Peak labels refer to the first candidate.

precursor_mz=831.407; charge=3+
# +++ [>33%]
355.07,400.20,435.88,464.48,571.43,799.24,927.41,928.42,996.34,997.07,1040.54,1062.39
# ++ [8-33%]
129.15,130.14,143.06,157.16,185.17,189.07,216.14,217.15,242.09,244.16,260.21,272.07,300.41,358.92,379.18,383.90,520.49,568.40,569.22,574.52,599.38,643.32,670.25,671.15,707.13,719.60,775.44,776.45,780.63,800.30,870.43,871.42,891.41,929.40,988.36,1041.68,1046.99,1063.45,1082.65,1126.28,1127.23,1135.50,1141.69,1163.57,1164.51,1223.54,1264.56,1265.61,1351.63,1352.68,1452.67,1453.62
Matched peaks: 260.21 (y2 +LK), 775.44 (y7), 1062.39 (y10 +GDD), 1163.57 (y11 +T), 1264.56 (y12 +T), 1351.63 (y13 +S), 1452.67 (y14 +T), 599.38 (b7), 300.41 (b7^2), 400.20 (b9^2 +AE), 870.43 (b10 +A), 435.88 (b10^2), 927.41 (b11 +G), 464.48 (b11^2), 1040.54 (b12 +I), 1141.69 (b13 +T), 571.43 (b13^2), 242.09 (y2-H2O), 988.36 (y9-NH3), 129.15 (a1), 1041.68 (b12 M+1), 1063.45 (y10 M+1), 1164.51 (y11 M+1), 1265.61 (y12 M+1), 1352.68 (y13 M+1)
Matches:
- RAAAASAAEAGITSTTGDDSDEALLK (very high, 99%)
Calculated monoisotopic mass: 2491.2038 Da; Share of listed intensity explained: 43%; Source protein: 26S proteasome non-ATPase regulatory subunit 4 (psmd4.L, A0A1L8FDD6); Protein positions: 237-262; Order not fixed by the main ion series: R1-A7, A8-E9, G17-D19, S20-L24, L25-K26

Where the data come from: Taxon: Xenopus laevis. Experimental condition: material: egg extract; extract: biotinylated H3.3 N-terminal tail peptide pull-down, streptavidin beads. The peptides result from digestion with trypsin. How were the spectra acquired? On Orbitrap Fusion, using HCD. Low-resolution MS/MS; allow 0.5 m/z on fragment masses.